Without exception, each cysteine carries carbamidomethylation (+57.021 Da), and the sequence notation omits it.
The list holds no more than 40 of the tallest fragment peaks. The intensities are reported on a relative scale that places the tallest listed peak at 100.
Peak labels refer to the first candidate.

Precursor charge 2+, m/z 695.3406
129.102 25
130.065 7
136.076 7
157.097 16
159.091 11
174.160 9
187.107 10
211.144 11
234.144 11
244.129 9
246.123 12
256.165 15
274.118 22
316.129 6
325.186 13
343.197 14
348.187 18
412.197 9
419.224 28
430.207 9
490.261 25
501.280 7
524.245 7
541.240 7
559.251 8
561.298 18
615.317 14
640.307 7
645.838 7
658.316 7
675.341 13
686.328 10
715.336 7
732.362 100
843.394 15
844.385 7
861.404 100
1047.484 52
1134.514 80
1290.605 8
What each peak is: 234.144 is y2 +SK, 348.187 is y3 +N, 419.224 is y4 +A, 490.261 is y5 +A, 561.298 is y6 +A, 675.341 is y7 +N, 732.362 is y8 +G, 861.404 is y9 +E, 1047.484 is y10 +W, 524.245 is y10^2, 1134.514 is y11 +S, 1290.605 is y13 +GV, 157.097 is b2 +VG, 256.165 is b3 +V, 343.197 is b4 +S, 658.316 is b6 +WE, 715.336 is b7 +G, 843.394 is y9-18, 844.385 is y9-17, 559.251 is y11-17^2, 325.186 is b4-18, 640.307 is b6-18, 129.102 is a2, 686.328 is prec-18^2, 187.107 is internal VS, 244.129 is internal GVS, 246.123 is internal SW-28, 274.118 is internal SW, 316.129 is internal WE, 430.207 is internal GVSW, 159.091 is Imm-W
Peptide call: VGVSWEGNAAANSK
Assignment confidence: firm, 99%
Modified residues: none
Elemental formula: C59H92N18O21
Theoretical neutral mass: 1388.6684 Da
Error: -1.3 ppm
Share of listed intensity explained: 90%
Bonds covered: 12 of 13
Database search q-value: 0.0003
Source protein: Fet31p (FET31, A0A1D8PPE2)
Position in protein: 521-534
Organism: Candida albicans
Residues whose order the peaks leave open: S13-K14

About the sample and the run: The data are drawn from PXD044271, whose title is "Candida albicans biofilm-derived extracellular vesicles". The sample material stems from Candida albicans. Recorded for this sample: strain: SC5314; material: biofilm-derived extracellular vesicles; medium: RPMI 1640 with HEPES; time: 48 h biofilm growth. Proteins were proteolysed with trypsin. Spectra were acquired on Q Exactive HF.